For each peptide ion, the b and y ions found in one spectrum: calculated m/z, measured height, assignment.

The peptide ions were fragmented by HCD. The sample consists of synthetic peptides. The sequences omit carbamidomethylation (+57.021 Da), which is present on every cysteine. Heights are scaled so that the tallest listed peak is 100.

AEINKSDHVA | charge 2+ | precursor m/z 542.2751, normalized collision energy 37
189.123 | 22 [y2]
201.087 | 100 [b2]
314.171 | 8 [b3]
326.182 | 26 [y3]
385.693 | 11 [y7(2+)]
441.209 | 12 [y4]
442.235 | 10 [y8(2+)]
448.217 | 10 [b8(2+)]
497.751 | 8 [b9(2+)]
528.241 | 28 [y5]
656.336 | 25 [y6]
758.368 | 20 [b7]
770.379 | 34 [y7]
883.463 | 25 [y8]
895.427 | 28 [b8]

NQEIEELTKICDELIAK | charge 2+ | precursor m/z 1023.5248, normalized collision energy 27
218.150 | 100 [y2]
243.109 | 75 [b2]
331.234 | 50 [y3]
372.151 | 100 [b3]
444.318 | 25 [y4]
485.235 | 50 [b4]
573.361 | 50 [y5]
614.278 | 25 [b5]
743.321 | 50 [b6]
801.869 | 75 [b13(2+)]
848.418 | 75 [y7]
856.405 | 50 [b7]
858.411 | 50 [b14(2+)]
902.474 | 50 [y15(2+)]
957.452 | 25 [b8]
961.502 | 50 [y8]
1089.597 | 50 [y9]
1190.645 | 75 [y10]
1198.631 | 50 [b10]
1303.729 | 25 [y11]
1432.772 | 25 [y12]
1473.689 | 25 [b12]
1561.814 | 50 [y13]

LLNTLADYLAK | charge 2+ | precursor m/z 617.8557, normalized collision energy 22
147.113 | 10 [y1]
218.150 | 5 [y2]
227.175 | 50 [b2]
331.234 | 3 [y3]
341.218 | 14 [b3]
442.266 | 16 [b4]
494.297 | 5 [y4]
504.772 | 15 [y9(2+)]
555.350 | 11 [b5]
561.314 | 7 [y10(2+)]
626.387 | 3 [b6]
680.361 | 62 [y6]
793.445 | 28 [y7]
894.493 | 24 [y8]
1008.536 | 100 [y9]
1121.620 | 5 [y10]

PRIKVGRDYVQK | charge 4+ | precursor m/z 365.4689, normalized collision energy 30
147.113 | 35 [y1]
248.174 | 34 [b4(2+)]
254.161 | 83 [b2]
275.171 | 10 [y2]
297.708 | 22 [b5(2+)]
308.191 | 37 [b8(3+)]
362.545 | 36 [b9(3+)]
367.245 | 12 [b3]
374.240 | 8 [y3]
395.568 | 15 [b10(3+)]
433.230 | 47 [y7(2+)]
438.254 | 18 [b11(3+)]
454.605 | 10 [y11(3+)]
461.783 | 81 [b8(2+)]
482.764 | 54 [y8(2+)]
495.340 | 35 [b4]
543.314 | 100 [b9(2+)]
546.812 | 5 [y9(2+)]
592.849 | 62 [b10(2+)]

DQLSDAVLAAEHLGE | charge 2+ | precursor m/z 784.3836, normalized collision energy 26
148.060 | 3 [y1]
205.082 | 3 [y2]
244.093 | 100 [b2]
318.166 | 3 [y3]
357.177 | 32 [b3]
444.209 | 12 [b4]
455.225 | 15 [y4]
559.236 | 6 [b5]
584.267 | 13 [y5]
625.804 | 2 [b12(2+)]
630.273 | 19 [b6]
655.305 | 37 [y6]
662.841 | 3 [y13(2+)]
710.857 | 2 [b14(2+)]
726.342 | 48 [y7]
729.341 | 23 [b7]
839.426 | 59 [y8]
842.425 | 12 [b8]
913.463 | 8 [b9]
938.494 | 25 [y9]
984.500 | 3 [b10]
1009.531 | 14 [y10]
1124.558 | 20 [y11]
1211.590 | 43 [y12]
1250.601 | 2 [b12]
1324.674 | 18 [y13]

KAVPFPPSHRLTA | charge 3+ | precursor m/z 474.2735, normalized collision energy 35
191.103 | 1 [y2]
200.139 | 4 [b2]
299.177 | 3 [y5(2+)]
299.208 | 17 [b3]
342.693 | 2 [y6(2+)]
391.219 | 22 [y7(2+)]
396.261 | 15 [b4]
439.746 | 100 [y8(2+)]
460.288 | 3 [y4]
513.280 | 2 [y9(2+)]
543.329 | 49 [b5]
561.806 | 5 [y10(2+)]
597.347 | 8 [y5]
611.341 | 2 [y11(2+)]
640.382 | 1 [b6]
666.383 | 1 [b12(2+)]
684.379 | 17 [y6]
781.432 | 66 [y7]
878.484 | 20 [y8]
1025.553 | 2 [y9]
1122.605 | 2 [y10]